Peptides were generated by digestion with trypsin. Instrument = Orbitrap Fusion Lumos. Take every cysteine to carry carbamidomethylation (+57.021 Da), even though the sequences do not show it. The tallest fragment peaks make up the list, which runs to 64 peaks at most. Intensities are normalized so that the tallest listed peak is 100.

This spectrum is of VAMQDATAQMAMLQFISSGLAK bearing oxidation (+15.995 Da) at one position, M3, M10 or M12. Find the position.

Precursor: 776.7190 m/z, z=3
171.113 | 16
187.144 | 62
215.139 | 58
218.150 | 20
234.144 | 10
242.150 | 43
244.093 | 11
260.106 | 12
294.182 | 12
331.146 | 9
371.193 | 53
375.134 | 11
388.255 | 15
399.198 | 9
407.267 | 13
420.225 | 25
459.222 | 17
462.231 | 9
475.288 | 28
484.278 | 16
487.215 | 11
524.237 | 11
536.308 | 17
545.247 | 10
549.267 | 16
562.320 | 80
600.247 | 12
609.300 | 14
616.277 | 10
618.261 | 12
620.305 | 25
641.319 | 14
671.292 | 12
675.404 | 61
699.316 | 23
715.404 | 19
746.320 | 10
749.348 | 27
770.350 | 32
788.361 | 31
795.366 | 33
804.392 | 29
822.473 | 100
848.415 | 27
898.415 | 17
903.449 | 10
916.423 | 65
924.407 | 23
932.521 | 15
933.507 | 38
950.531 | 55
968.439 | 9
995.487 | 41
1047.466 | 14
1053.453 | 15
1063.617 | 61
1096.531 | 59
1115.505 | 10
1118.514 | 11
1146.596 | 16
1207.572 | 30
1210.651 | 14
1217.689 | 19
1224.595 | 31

Assigned site M12: VAMQDATAQMAM[Oxidation]LQFISSGLAK. Looking at b10 at 1047.466 and y11 at 1210.651, the match is with M12, not with M10. Placement on M12 fits b8 at 788.361, b9 at 916.423 and b10 at 1047.466; placement on M3 does not.

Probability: 99%
What each peak is: y2 218.150 | y4 388.255 | y5 475.288 | y6 562.320 | y7 675.404 | y8 822.473 | y9 950.531 | y10 1063.617 | y11 1210.651 | b2 171.113 | b6 616.277 | b8 788.361 | b9 916.423 | b10 1047.466 | y9-18 932.521 | y9-17 933.507 | y12-64 1217.689 | b7-18 699.316 | b8-18 770.350 | b9-18 898.415 | int LQ 242.150 | int QD 244.093 | int MQ 260.106 | int AMQ 331.146 | int MQD 375.134
Likely also present: TLIQTFVEAEWSK (2+, m/z 776.40): b2 215.139 | y2 234.144 | y3 420.225 | y4 549.267 | y5 620.305 | y6 749.348 | y7 848.415 | y8 995.487 | y9 1096.531 | y10 1224.595